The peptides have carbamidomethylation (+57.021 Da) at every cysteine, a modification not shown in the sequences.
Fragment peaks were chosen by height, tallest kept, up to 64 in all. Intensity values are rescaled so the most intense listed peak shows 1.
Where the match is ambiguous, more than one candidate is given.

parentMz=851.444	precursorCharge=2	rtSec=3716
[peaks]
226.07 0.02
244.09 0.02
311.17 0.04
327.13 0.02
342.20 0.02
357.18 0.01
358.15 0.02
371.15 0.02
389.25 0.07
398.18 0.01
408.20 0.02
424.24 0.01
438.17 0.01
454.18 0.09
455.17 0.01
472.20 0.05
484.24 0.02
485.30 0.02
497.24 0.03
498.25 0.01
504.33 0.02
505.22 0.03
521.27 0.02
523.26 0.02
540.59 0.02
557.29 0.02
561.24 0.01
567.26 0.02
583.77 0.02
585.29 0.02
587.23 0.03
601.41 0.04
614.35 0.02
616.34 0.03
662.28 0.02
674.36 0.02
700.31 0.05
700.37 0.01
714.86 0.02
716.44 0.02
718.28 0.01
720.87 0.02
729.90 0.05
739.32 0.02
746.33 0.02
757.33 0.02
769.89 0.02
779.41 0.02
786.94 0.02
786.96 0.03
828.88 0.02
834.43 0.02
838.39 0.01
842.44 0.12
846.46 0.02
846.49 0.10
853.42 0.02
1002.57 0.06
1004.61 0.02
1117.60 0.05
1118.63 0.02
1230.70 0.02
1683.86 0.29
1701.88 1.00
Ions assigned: 244.09 (b2), 357.18 (b3), 389.25 (y3), 455.17 (b4-NH3), 472.20 (b4), 485.30 (y4-NH3), 557.29 (a5), 585.29 (b5), 601.41 (y5), 700.31 (b6), 729.90 (y13++), 739.32 (b7-H2O), 757.33 (b7), 769.89 (b14-NH3++), 786.94 (y14++), 838.39 (b8-H2O), 842.44 (precursor-H2O++), 846.49 (y7), 1002.57 (y9), 1117.60 (y10), 1230.70 (y11), 1701.88 (precursor)
Putative peptide: ENLDIDGVMNVLNKK (high, 99%)
Explained intensity: 61%; Backbone bonds with an ion: 10 of 14; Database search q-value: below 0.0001; Stretches of unproven order: M9-N10, V11-L12, N13-K15

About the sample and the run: Digestion: trypsin.